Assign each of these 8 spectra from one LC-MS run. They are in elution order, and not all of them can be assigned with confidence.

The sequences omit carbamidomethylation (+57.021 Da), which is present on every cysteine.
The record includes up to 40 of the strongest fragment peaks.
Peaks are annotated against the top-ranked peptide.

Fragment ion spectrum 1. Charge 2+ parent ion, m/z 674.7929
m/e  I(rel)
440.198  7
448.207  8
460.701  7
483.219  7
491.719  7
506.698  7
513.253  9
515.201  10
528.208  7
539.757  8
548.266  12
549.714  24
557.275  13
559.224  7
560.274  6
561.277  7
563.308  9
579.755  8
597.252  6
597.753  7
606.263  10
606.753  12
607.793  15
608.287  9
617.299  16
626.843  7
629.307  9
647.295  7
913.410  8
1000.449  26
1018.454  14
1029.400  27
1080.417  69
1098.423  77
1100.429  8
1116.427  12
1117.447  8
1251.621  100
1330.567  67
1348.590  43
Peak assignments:
b6	560.274
b10	1029.400
b10++	515.201
b11 +S	1116.427
y11-H2O	1117.447
b7-H2O	629.307
b10-NH3++	506.698
b11-H3PO4	1018.454
b11-H2O	1098.423
b11-H2O++	549.714
b12-H2O++	606.263
b12-NH3++	606.753
Candidates, best first: {"RGSATSSS[Phospho]NTSLT": "45%", "RGSATSS[Phospho]SNTSLT": "35%"}
These differ only in where the modification sits.
Observed mass: 1347.571 Da

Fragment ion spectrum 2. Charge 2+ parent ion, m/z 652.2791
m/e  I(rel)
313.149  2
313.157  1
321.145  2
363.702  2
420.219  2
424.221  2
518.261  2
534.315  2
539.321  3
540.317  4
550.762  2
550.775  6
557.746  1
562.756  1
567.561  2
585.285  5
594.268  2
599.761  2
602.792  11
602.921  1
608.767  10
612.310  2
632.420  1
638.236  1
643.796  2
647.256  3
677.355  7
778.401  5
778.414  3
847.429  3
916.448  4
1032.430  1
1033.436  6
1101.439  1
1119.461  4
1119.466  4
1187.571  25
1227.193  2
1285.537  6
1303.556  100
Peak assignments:
y4	420.219
y7 +GSI	677.355
y8 +T	778.401
y10 +SS[Phospho]	1032.430
y11 +S	1119.466
y12++ +P	608.767
y9-H3PO4	847.429
y9-H3PO4++	424.221
y12-H2O++	599.761
precursor	1303.556
Candidates, best first: {"SPSSS[Phospho]TGSIASSR": "70%", "SPSS[Phospho]STGSIASSR": "20%"}
These differ only in where the modification sits.
Observed mass: 1302.544 Da

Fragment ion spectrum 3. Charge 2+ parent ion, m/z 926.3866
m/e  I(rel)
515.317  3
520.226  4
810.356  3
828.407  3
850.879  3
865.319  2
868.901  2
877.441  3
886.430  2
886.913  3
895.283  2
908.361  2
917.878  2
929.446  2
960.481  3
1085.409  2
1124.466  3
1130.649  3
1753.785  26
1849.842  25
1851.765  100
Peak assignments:
y8	886.430
y10 +S[Phospho]A	1124.466
b7	895.283
precursor-NH3++	917.878
precursor	1851.765
Candidates, best first: {"INSAVY[Phospho]S[Phospho]ADESLSAHK": "30%", "INS[Phospho]AVYS[Phospho]ADESLSAHK": "15%"}
These differ only in where the modification sits.
Observed mass: 1850.759 Da

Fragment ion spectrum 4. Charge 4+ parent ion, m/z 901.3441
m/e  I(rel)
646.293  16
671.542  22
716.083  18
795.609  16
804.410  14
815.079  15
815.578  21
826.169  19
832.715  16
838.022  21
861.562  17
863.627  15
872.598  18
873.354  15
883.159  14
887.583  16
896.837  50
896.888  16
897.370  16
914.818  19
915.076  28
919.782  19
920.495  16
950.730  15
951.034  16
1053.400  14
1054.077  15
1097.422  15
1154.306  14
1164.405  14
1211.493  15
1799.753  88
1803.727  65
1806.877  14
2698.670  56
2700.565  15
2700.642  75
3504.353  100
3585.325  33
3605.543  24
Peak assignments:
y7	804.410
y11++	646.293
y26+++	1053.400
b15++	919.782
precursor-H2O++++	896.837
Candidates, best first: {"EGEET[Phospho]EGS[Phospho]EEDDKENDKTEEM[Oxidation]PNDSVLENK": "35%", "EGEETEGS[Phospho]EEDDKENDKT[Phospho]EEM[Oxidation]PNDSVLENK": "10%", "EGEET[Phospho]EGSEEDDKENDKT[Phospho]EEM[Oxidation]PNDSVLENK": "10%"}
These differ only in where the modification sits.
Observed mass: 3601.347 Da

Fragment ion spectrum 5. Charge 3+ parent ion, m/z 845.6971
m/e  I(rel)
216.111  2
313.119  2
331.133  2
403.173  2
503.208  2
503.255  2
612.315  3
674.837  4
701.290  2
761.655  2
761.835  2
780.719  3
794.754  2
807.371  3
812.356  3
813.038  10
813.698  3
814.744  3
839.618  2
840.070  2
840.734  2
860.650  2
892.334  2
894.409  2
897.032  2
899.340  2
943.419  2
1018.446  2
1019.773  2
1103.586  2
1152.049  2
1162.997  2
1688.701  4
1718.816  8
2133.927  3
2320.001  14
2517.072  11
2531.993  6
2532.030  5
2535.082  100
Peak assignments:
y12++	674.837
y16	1718.816
y17++ +S[Phospho]	943.419
y19 +TF	2133.927
y21 +DA	2320.001
b5	503.208
b3-H2O	313.119
precursor-H3PO4+++	813.038
precursor	2535.082
Candidates, best first: {"SQDATFS[Phospho]PGSEQAEKS[Phospho]PGPIVSR": "55%", "SQDATFS[Phospho]PGSEQAEKSPGPIVS[Phospho]R": "30%"}
These differ only in where the modification sits.
Observed mass: 2534.069 Da

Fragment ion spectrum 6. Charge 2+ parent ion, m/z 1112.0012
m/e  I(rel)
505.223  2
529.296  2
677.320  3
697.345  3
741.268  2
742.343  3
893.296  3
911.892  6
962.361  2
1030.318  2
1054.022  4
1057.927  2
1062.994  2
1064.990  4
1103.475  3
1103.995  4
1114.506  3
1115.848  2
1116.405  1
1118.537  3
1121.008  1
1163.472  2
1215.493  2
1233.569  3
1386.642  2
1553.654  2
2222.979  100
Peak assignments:
y5	505.223
y15	1386.642
y16 +S[Phospho]	1553.654
y19++ +PAT	911.892
b13-H2O	1215.493
precursor-H3PO4++	1062.994
precursor-NH3++	1103.475
precursor	2222.979
Candidates, best first: {"SLAEPATS[Phospho]PGGNAEALATEGGDK": "55%"}
Observed mass: 2221.988 Da

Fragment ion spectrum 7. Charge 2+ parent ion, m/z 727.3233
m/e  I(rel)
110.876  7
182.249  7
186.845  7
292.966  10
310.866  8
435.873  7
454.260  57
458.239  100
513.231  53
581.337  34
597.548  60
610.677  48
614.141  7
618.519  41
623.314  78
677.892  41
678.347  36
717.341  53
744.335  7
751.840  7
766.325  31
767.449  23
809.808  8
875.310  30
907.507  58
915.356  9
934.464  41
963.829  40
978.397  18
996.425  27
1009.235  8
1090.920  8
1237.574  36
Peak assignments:
y4	458.239
y7 +PLV	767.449
y11	1237.574
b9	996.425
y9-H3PO4	907.507
y9-H3PO4++	454.260
b9-H2O	978.397
precursor-H3PO4++	678.347
Candidates, best first: {"SEMTAS[Phospho]PLVGPER": "85%"}
Elemental formula: C57H97N16O24PS
Share of listed intensity explained: 35%
Observed mass: 1452.632 Da

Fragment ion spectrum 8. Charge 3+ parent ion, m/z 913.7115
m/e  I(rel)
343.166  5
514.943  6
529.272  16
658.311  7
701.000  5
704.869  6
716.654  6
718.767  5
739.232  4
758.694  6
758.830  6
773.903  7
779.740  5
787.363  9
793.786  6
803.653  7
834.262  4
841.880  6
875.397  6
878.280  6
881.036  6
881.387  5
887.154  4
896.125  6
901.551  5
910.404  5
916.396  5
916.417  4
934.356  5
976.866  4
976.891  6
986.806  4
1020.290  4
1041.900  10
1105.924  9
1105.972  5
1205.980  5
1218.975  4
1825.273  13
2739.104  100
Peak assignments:
y4	529.272
y5 +E	658.311
y6 +E	787.363
y7 +E	916.396
b16++	976.891
b18++ +EE	1105.924
b20++ +PE	1218.975
y18-H3PO4++	1105.972
precursor-H3PO4+++	881.036
precursor	2739.104
Candidates, best first: {"LESTARPS[Phospho]ESS[Phospho]EEFLEEEPEQR": "20%", "LESTARPS[Phospho]ES[Phospho]SEEFLEEEPEQR": "20%", "LESTARPSES[Phospho]S[Phospho]EEFLEEEPEQR": "15%", "LES[Phospho]TARPSESS[Phospho]EEFLEEEPEQR": "10%"}
These differ only in where the modification sits.
Observed mass: 2738.113 Da

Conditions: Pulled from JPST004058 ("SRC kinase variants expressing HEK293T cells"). The specimen is from Homo sapiens. Conditions of this sample: strain: HEK293T; material: cell lysate; extract: TiO2 phosphopeptide enrichment. Digest: trypsin.